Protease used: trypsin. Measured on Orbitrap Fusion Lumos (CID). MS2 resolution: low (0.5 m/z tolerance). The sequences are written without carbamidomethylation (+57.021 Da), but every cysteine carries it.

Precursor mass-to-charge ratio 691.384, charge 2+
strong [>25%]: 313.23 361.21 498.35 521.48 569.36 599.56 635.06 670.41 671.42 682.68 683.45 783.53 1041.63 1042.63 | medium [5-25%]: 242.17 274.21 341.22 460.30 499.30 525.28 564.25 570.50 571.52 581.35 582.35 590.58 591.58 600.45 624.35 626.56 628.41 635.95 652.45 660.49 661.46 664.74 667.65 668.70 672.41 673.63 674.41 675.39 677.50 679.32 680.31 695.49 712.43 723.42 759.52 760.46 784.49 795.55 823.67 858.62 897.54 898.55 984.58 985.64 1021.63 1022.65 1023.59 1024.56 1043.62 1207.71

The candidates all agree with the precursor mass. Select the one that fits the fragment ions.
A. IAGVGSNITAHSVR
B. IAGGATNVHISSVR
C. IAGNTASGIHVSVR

Best fit: A

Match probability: 0.99
Peak annotations: 599.56 is y12++; 1041.63 is y10; 670.41 is y6; 682.68 is precursor-H2O++; 1042.63 is y10 M+1; 498.35 is y4; 635.06 is y13++; 671.42 is y6 M+1; 569.36 is y5; 361.21 is y3; 521.48 is y10++; 313.23 is a4; 783.53 is y7; 897.54 is y8; 984.58 is y9; 570.50 is y5 M+1; 499.30 is y4 M+1; 1021.63 is b11; 898.55 is y8 M+1; 582.35 is b7-NH3; 242.17 is b3; 712.43 is b8; 1022.65 is b11 M+1; 784.49 is y7 M+1; 985.64 is y9 M+1; 581.35 is b7-H2O; 341.22 is b4; 1207.71 is b13; 795.55 is b9-H2O; 652.45 is y6-H2O; 695.49 is b8-NH3; 274.21 is y2